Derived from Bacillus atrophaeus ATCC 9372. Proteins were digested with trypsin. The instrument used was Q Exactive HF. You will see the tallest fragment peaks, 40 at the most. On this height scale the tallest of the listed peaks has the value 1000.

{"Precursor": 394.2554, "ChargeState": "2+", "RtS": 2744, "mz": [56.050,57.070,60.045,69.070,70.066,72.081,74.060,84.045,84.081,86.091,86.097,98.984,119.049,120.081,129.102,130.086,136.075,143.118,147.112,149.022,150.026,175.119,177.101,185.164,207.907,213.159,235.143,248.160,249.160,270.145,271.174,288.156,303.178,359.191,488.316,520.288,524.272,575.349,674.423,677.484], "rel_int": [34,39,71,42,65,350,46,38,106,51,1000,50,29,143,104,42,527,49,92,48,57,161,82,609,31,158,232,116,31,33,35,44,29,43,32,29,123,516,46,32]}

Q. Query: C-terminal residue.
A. Arginine, written R.

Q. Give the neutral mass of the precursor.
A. 786.496 Da, i.e. (m/z − 1.00728) × 2.

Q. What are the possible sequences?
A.
- IVSTVLR: 90%

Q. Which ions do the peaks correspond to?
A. 86.097 is imm L/I | 185.164 is a2 | 575.349 is y5 | 72.081 is imm V | 175.119 is y1 | 213.159 is b2 | 60.045 is imm S | 674.423 is y6 | 74.060 is imm T | 288.156 is int VST | 271.174 is y2-NH3 | 270.145 is int VST-H2O | 488.316 is y4

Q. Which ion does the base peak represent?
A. Assignment for m/z 86.097: imm L/I, i.e. the immonium ion of leucine or isoleucine.

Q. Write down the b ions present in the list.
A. b2.